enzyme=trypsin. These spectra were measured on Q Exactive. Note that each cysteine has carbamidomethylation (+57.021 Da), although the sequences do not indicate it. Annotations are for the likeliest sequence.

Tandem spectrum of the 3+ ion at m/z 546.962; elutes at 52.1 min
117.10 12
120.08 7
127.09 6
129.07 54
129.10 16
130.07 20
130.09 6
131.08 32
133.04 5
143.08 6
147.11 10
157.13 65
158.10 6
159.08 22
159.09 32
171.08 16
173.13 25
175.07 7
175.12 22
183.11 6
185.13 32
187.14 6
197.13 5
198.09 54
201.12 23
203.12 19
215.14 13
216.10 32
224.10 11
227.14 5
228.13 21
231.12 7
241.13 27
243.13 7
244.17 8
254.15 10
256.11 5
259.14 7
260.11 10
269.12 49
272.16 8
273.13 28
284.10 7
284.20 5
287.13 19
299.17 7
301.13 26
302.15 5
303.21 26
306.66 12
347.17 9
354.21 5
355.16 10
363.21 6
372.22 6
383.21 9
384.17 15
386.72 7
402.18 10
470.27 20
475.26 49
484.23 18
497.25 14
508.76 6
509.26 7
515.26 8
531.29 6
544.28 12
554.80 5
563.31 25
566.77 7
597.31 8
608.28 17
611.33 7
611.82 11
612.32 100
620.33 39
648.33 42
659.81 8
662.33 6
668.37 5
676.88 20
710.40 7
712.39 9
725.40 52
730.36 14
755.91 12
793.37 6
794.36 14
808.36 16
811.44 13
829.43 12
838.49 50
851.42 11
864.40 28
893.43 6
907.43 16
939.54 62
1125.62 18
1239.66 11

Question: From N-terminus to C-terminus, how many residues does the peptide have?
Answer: Its length is 15 residues.

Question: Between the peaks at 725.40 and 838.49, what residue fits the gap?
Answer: For a gap of 113.09, the match is leucine or isoleucine (L/I), with residue mass 113.08.

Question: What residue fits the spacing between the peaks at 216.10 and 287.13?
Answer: Spacing 71.03 -> alanine (A), residue mass 71.04.

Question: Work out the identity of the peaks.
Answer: 129.07 = b2 | 129.10 = y1-H2O | 130.09 = y1-NH3 | 131.08 = internal AS-CO | 147.11 = y1 | 157.13 = internal AI-CO | 159.08 = internal AS | 159.09 = immonium W | 185.13 = internal AI | 187.14 = internal TL-CO | 197.13 = internal TL-H2O | 198.09 = b3-H2O | 215.14 = internal TL | 216.10 = b3 | 228.13 = internal IN | 254.15 = internal SAI-H2O | 259.14 = a4 | 269.12 = b4-H2O | 272.16 = internal SAI | 273.13 = internal NW-CO | 287.13 = b4 | 299.17 = internal AIN | 301.13 = internal NW | 303.21 = y2 | 306.66 = y5²⁺ | 363.21 = y6²⁺ | 384.17 = internal NWT-H2O | 402.18 = internal NWT | 470.27 = y8²⁺ | 475.26 = y4 | 515.26 = internal INWT | 563.31 = y9²⁺ | 611.33 = b12²⁺ | 611.82 = y10-NH3²⁺ | 612.32 = y5 | 620.33 = y10²⁺ | 668.37 = y11-NH3²⁺ | 676.88 = y11²⁺ | 712.39 = y12²⁺ | 725.40 = y6 | 755.91 = y13²⁺ | 838.49 = y7 | 939.54 = y8 | 1125.62 = y9 | 1239.66 = y10

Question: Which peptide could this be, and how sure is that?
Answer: GASAINWTLIHGDRK, probability 99%
Likely interfering peptide: MVAMMVQER [z=2] - 175.12 = y1 | 231.12 = b2 | 302.15 = b3 | 531.29 = y4 | 662.33 = y5 | 793.37 = y6 | 864.40 = y7